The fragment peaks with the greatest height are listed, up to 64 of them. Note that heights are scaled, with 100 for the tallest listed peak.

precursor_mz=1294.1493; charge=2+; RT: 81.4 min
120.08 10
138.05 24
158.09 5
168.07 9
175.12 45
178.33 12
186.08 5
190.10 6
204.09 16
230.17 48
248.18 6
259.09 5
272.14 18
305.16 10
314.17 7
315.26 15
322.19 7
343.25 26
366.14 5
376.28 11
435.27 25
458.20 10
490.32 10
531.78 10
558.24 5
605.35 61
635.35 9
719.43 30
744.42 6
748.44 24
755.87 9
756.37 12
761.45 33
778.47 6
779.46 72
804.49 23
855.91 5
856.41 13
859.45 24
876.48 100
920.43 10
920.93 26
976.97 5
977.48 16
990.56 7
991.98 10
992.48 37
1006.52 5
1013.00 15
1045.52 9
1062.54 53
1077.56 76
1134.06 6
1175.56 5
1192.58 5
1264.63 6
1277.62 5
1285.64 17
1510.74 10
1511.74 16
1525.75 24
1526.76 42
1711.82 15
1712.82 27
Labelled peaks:
y1	175.12
y2	322.19
y3	435.27
y5	635.35
y6	748.44
y8	1006.52
y9	1077.56
y10	1192.58
y13	1525.75
y15	1711.82
y15^2+	856.41
y17^2+	991.98
b1	343.25
b2	490.32
b3	605.35
b4	761.45
b5	876.48
b7	1062.54
b11	1510.74
b11^2+	755.87
b13^2+	855.91
b14^2+	920.43
b15^2+	976.97
y1-17	158.09
y2-17	305.16
y10-17	1175.56
b4-17	744.42
b5-17	859.45
b7-17	1045.52
a1	315.26
precursor-17^2+	1285.64
internal EE	259.09
internal DR	272.14
internal ELA	314.17
internal DRN[Deamidated]A	458.20
F immonium	120.08
tag ion	230.17
b11^2+ 13C	756.37
b11 13C	1511.74
y13 13C	1526.76
y15 13C	1712.82
Likeliest peptide: [TMT6plex]-IFDRN[Deamidated]ADGYIDAEELAEIFR
Est. probability: 0.99
Mods: a TMT 6/10/11-plex tag on the N-terminus and deamidation on N5 | Formula: C113[13C]4H176N27[15N]O38 | Precursor error: +1.4 ppm | Share of listed intensity explained: 71% | Bonds covered: 15 of 19 | Source protein: Troponin C, skeletal muscle (Tnnc2, P20801) | Position in protein: 102-121 | Taxon: Mus musculus

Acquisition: Sample organism: Mus musculus. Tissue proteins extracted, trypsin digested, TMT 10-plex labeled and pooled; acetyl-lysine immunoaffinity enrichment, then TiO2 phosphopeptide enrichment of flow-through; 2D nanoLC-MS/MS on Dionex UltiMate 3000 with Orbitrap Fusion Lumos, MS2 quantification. Sample details: strain: C57BL/6J; material: quadriceps muscle; extract: TiO2 phosphopeptide enrichment (acetyl-lysine flow-through); sex: male; mixed groups: young, aged, aged + Corylin, pooled reference. Digestion was done with trypsin. Measurements were performed with Orbitrap Fusion Lumos as the instrument.